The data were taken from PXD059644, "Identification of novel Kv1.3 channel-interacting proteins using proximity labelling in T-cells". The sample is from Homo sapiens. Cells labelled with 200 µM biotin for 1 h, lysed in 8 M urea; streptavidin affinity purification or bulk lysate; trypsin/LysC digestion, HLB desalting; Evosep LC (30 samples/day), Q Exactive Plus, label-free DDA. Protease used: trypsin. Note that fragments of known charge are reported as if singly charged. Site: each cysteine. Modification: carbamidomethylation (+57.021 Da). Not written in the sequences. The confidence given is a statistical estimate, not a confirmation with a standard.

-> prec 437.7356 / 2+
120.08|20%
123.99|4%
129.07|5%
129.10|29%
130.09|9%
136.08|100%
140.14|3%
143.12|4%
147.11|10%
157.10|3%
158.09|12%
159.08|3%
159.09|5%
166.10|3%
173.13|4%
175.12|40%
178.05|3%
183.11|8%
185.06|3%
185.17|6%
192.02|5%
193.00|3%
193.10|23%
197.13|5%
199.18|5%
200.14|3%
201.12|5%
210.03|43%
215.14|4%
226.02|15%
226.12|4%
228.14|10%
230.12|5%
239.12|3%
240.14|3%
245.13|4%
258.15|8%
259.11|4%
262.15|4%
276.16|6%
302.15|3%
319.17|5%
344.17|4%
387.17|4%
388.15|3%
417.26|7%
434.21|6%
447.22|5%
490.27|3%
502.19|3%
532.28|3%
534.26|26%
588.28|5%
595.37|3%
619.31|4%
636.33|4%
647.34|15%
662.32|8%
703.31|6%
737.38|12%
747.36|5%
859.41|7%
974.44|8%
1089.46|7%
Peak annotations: 143.12 -> a2, 158.09 -> y1-NH3, 175.12 -> y1, 200.14 -> a3, 228.14 -> b3, 240.14 -> int. GLS-H2O, 245.13 -> y2-NH3, 258.15 -> int. GLS, 262.15 -> y2, 302.15 -> y3-NH3, 319.17 -> y3, 344.17 -> y7-NH3++, 447.22 -> y4, 534.26 -> y5, 647.34 -> y6
Interpretation: LGGLSQGSR [0.80]
Observed mass: 873.457 Da